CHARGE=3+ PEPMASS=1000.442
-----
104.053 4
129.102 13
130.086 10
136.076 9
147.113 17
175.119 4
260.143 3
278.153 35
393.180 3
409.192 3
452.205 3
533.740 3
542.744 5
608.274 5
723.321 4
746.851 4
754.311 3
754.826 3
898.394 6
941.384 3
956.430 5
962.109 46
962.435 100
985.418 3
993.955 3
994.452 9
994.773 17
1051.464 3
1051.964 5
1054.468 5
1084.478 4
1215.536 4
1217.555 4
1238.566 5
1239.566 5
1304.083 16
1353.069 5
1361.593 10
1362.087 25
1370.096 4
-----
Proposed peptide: N[Deamidated]HRDAGAPTYMYEFQYRPSFSSDMK - fairly confident
Mods: deamidation on N1; Formula: C132H187N35O42S2; Theoretical neutral mass: 2998.3014 Da; Bonds covered: 11 of 24; Source protein: Liver carboxylesterase 1 (CES1, P23141); Position in protein: 436-460; Observed mass: 2998.304 Da; Order not shown by the fragments: N1-R3, A5-A7, P8-Y10, Y12-E13, F14-Q15, Y16-R17, P18-S22
Fragment matches: {"y1": 147.11, "y2": 278.15, "y3": 393.18, "y8": 898.39, "y10": 1217.56, "y12²⁺": 746.85, "y21²⁺": 1238.57, "b3": 409.19, "b7": 723.32, "b10": 1084.48, "b10²⁺": 542.74, "b11": 1215.54, "b11²⁺": 608.27, "b13²⁺": 754.31, "b17²⁺": 1051.46, "b22²⁺": 1304.08, "b23²⁺": 1361.59, "y1-H2O": 129.10, "y1-NH3": 130.09, "y2-H2O": 260.14, "b9-H2O²⁺": 452.21, "b10-H2O²⁺": 533.74, "b23-NH3²⁺": 1353.07, "precursor-H2O³⁺": 994.45, "precursor-NH3³⁺": 994.77, "imm M": 104.05, "imm Y": 136.08, "b17²⁺ isotope": 1051.96, "b23²⁺ isotope": 1362.09}

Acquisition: Organism: Homo sapiens. The sample: method: Q Exactive, LC-MS/MS. Enzyme: trypsin. Fragmentation was done with HCD.